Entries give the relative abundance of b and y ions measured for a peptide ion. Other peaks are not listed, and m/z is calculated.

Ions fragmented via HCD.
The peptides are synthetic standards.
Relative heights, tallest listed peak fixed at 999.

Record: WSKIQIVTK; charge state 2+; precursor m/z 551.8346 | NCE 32
147.113 490 y1
248.160 949 y2
274.119 210 b2
322.182 20 b5^2
347.229 330 y3
351.231 50 y6^2
378.724 40 b6^2
402.214 100 b3
415.279 480 y7^2
428.258 10 b7^2
458.795 370 y8^2
460.313 260 y4
478.782 20 b8^2
515.298 190 b4
588.372 490 y5
643.356 140 b5
701.456 999 y6
756.440 210 b6
829.551 559 y7
855.509 110 b7
916.583 799 y8
956.556 50 b8

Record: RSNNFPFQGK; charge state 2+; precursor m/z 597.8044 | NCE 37
147.113 210 y1
204.134 549 y2
244.140 20 b2
310.151 170 b5^2
332.193 140 y3
358.183 70 b3
358.677 100 b6^2
472.226 839 b4
479.261 80 y4
524.752 10 b9^2
576.314 180 y5
619.295 999 b5
716.347 60 b6
723.382 20 y6
863.416 509 b7
991.474 200 b8
1048.496 90 b9

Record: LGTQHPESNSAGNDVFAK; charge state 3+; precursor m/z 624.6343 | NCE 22
147.113 41 y1
171.113 61 b2
218.150 61 y2
365.218 82 y3
375.693 20 y7^2
382.190 20 b7^2
411.211 102 y8^2
454.727 122 y9^2
464.287 61 y4
482.728 143 b9^2
511.749 41 y10^2
526.244 367 b10^2
537.278 122 b5
555.265 20 y11^2
561.762 204 b11^2
579.314 82 y5
590.273 61 b12^2
647.295 20 b13^2
668.312 224 y13^2
693.357 143 y6
704.808 61 b14^2
736.842 61 y14^2
750.378 999 y7
754.342 41 b15^2
763.373 41 b7
800.871 41 y15^2
821.415 326 y8
827.876 20 b16^2
850.405 61 b8
851.395 204 y16^2
863.395 41 b17^2
879.906 347 y17^2
908.447 163 y9
964.448 82 b9
1022.490 41 y10
1051.480 61 b10
1122.517 20 b11

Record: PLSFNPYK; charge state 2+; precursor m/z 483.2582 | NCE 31
147.113 120 y1
211.144 210 b2
298.176 50 b3
310.176 70 y2
407.229 589 y3
445.245 20 b4
521.272 130 y4
559.287 180 b5
656.340 20 b6
668.340 100 y5
755.372 999 y6
868.456 569 y7

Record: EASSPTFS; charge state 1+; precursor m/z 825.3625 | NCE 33
201.087 70 b2
253.118 340 y2
288.119 50 b3
354.166 110 y3
375.151 90 b4
451.219 999 y4
538.251 80 y5